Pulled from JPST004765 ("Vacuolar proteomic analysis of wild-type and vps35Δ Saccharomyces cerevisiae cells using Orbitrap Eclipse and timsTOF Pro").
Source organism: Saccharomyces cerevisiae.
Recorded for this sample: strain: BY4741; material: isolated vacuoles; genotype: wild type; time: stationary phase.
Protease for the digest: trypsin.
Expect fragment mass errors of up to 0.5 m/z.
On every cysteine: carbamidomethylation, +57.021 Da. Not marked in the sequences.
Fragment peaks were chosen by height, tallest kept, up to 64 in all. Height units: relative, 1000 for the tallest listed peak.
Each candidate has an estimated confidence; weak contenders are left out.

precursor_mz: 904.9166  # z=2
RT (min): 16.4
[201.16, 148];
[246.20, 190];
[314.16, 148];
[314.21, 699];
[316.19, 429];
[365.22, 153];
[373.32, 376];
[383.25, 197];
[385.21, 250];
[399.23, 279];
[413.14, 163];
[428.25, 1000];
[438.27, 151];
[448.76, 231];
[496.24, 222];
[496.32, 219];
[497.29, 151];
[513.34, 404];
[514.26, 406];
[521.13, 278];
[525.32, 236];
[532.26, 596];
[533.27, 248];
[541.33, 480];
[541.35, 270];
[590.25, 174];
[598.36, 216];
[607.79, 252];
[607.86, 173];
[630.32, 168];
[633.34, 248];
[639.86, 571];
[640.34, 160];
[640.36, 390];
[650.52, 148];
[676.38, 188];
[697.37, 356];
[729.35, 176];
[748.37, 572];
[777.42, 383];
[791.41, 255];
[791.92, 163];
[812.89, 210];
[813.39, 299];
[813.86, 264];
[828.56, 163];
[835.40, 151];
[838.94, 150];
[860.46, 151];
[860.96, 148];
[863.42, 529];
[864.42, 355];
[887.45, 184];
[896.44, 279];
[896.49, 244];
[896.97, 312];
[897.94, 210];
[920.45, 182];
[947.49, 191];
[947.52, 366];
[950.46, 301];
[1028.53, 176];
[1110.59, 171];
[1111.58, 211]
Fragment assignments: 428.25 b4 | 314.21 b3 | 748.37 y6 | 541.33 b5 | 513.34 a5 | 633.34 y5 | 598.36 b6 | 812.89 y14(2+) | 383.25 y3 | 246.20 y2 | 365.22 y3-18 | 835.40 y7 | 860.46 b8
Candidate: AIENIGDFNSDSYHQV [probable]
Modified residues: none
Elemental formula: C78H113N21O29
Calculated monoisotopic mass: 1807.8013 Da
Precursor error: +9.6 ppm
Explained intensity: 26%
Protein match: Mannosyl-oligosaccharide glucosidase (CWH41, P53008)
Precursor neutral mass: 1807.819 Da
Peptide ends: one end was not made by the enzyme